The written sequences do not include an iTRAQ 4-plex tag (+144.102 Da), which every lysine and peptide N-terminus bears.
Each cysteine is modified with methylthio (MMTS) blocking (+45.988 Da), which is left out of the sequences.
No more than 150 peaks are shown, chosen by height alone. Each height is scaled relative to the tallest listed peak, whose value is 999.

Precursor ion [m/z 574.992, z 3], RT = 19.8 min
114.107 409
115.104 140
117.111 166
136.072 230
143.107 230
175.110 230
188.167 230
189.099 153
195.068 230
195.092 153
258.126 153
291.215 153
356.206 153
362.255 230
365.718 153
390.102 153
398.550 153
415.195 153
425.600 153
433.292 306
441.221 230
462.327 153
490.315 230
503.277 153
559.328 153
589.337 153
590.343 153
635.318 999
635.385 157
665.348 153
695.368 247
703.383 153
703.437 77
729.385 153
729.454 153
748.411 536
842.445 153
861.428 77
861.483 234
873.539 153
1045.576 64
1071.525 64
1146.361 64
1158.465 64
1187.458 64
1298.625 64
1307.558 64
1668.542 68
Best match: AASFNIIPSSTGAAK
Confidence in the match: high
Modified residues: only the fixed ones
Matched intensity: 42%
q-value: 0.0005
Measured neutral mass: 1721.954 Da
Order not shown by the fragments: A1-N5, P8-S9, S10-T11
Identified fragments: y1 291.215; y2 362.255; y3 433.292; y4 490.315; b5 635.318; b6 748.411; b7 861.483; b9 1045.576; b3-H2O 356.206; b4-H2O 503.277; reporter ion 114.107; reporter ion 115.104; reporter ion 117.111

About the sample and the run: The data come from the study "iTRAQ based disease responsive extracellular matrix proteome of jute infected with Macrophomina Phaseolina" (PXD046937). Organism of origin: Corchorus olitorius. Experimental condition: run type: fraction series; material: seedling extracellular matrix; extract: CaCl2-extracted cell wall proteins; itraq mix: uninfected control (114), Macrophomina phaseolina infected 24 h (115), 48 h (116), 96 h (117); fraction: SCX fraction 3. Proteins were cut into peptides with trypsin. The data come from TripleTOF 6600.